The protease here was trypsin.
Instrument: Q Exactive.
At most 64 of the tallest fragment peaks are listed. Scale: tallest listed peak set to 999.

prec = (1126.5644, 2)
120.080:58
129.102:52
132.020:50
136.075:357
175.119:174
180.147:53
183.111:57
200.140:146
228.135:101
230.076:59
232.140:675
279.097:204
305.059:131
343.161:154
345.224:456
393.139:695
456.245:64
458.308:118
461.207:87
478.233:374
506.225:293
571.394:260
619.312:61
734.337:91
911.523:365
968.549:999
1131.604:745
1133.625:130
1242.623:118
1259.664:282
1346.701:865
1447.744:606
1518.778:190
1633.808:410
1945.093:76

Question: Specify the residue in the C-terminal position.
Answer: That is arginine (R).

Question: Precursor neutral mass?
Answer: It is 2251.114 Da, since (m/z − 1.00728) × 2 gives that value.

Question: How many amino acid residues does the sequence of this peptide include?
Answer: The peptide has 20 residues.

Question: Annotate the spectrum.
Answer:
y1+ +R 175.119
y2+ +G 232.140
y3+ +L 345.224
y4+ +L 458.308
y5+ +L 571.394
y8+ +PQD 911.523
y9+ +G 968.549
y10+ +Y 1131.604
y11+ +Q 1259.664
y12+ +S 1346.701
y13+ +T 1447.744
y14+ +A 1518.778
y15+ +D 1633.808
b2+ +YD 279.097
b3+ +N 393.139
b4+ +L 506.225
b5+ +L 619.312
b6+ +D 734.337
y11-NH3+ 1242.623
internal-NL-CO 200.140
internal-NL 228.135
internal-DN 230.076
internal-DNL 343.161
internal-DNLL 456.245
imm(Y) 136.075

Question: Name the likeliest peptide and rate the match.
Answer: YDNLLDATSQYGPQDLLLGR
Reliability: 0.99

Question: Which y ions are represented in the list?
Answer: y1, y2, y3, y4, y5, y8, y9, y10, y11, y12, y13, y14 and y15.

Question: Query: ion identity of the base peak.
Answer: The ion observed at m/z 968.549 is y9+. It represents the last 9 residues (GPQDLLLGR), charge 1+.